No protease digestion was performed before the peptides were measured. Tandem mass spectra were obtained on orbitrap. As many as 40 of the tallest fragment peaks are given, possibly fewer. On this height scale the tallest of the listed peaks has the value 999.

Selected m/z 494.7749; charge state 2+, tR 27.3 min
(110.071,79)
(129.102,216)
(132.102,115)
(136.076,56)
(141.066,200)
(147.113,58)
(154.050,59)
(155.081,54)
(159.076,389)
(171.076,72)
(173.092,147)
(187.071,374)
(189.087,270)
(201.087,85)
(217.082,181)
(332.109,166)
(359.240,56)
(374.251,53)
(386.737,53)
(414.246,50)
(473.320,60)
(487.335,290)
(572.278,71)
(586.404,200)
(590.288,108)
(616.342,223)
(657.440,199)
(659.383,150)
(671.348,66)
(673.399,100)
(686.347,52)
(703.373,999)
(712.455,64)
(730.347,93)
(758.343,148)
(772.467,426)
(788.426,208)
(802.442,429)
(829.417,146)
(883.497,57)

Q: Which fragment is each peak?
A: 132.10 -> y_1 | 359.24 -> y_3 | 487.34 -> y_4 | 586.40 -> y_5 | 657.44 -> y_6 | 772.47 -> y_7 | 386.74 -> y_7++ | 217.08 -> b_2 | 332.11 -> b_3 | 883.50 -> y_8-H2O | 189.09 -> a_2

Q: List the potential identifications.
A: {"SEDAVKARL": "99%"}

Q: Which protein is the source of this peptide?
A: Spectrin alpha chain, non-erythrocytic 1 (SPTAN1, Q13813), residues 1625 to 1633.

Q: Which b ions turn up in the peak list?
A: b2 and b3.

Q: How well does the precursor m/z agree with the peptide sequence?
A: Against the calculated m/z of 494.7747, the error is +0.3 ppm.